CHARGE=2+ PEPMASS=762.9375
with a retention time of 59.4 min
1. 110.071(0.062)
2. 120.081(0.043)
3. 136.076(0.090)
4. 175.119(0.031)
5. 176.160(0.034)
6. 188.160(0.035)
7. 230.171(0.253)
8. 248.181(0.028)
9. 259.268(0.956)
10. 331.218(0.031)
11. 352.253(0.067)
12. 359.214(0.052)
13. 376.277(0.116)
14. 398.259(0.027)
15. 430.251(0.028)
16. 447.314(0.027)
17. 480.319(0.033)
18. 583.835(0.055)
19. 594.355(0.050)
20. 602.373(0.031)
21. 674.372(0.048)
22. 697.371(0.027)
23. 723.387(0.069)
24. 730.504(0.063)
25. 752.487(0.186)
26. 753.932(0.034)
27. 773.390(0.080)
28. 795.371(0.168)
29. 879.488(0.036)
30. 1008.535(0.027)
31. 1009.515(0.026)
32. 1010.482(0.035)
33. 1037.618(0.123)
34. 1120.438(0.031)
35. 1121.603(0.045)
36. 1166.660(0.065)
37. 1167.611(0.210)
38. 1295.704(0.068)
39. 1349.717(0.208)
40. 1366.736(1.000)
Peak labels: y1 (376.28); y2 (447.31); y5 (730.50); y8 (1037.62); y9 (1166.66); y9^2+ (583.84); b1 (359.21); b5 (795.37); a1 (331.22); parent-H2O^2+ (753.93); tag ion (230.17)
Proposed sequence: (tmt)-EEGLDIVAAK(tmt) with a sodium ion in place of a proton (+21.982 Da) (unlocalised) (confidence 90%)
From protein: Dihydrolipoyl dehydrogenase (pdhD, P21880); Neutral mass: 1523.860 Da

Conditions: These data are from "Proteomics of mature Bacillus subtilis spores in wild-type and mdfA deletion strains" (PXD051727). The sample derives from Bacillus subtilis PY79. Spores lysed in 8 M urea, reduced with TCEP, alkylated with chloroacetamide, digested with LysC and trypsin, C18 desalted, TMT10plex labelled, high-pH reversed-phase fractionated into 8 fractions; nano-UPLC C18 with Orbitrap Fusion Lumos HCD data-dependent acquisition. Proteolytic enzyme: trypsin.